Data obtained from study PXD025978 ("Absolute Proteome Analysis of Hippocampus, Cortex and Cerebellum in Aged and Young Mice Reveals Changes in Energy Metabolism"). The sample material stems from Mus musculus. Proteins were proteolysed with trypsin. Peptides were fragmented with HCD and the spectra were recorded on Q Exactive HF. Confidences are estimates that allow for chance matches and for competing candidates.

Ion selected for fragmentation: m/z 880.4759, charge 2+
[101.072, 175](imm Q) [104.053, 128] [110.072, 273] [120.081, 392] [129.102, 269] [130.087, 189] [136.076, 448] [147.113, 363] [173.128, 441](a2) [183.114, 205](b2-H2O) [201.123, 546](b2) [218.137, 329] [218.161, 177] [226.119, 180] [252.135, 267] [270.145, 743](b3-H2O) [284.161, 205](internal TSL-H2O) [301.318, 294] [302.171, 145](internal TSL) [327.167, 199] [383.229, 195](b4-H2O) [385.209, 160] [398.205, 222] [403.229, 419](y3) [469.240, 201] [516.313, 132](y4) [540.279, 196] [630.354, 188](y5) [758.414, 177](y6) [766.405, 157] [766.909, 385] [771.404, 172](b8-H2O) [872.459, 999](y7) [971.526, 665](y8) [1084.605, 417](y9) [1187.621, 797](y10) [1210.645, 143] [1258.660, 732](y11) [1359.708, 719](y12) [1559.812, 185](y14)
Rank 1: VTSLTACLVNQNLRLD [0.99]
Elemental formula: C74H130N22O25S
Mass error: +4.2 ppm
Intensity explained: 62%
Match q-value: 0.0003
From protein: Thy-1 membrane glycoprotein (Thy1, P01831)
Protein positions: 22-37
Organism: Mus musculus
Neutral mass: 1758.937 Da
Specificity: one end was not made by the enzyme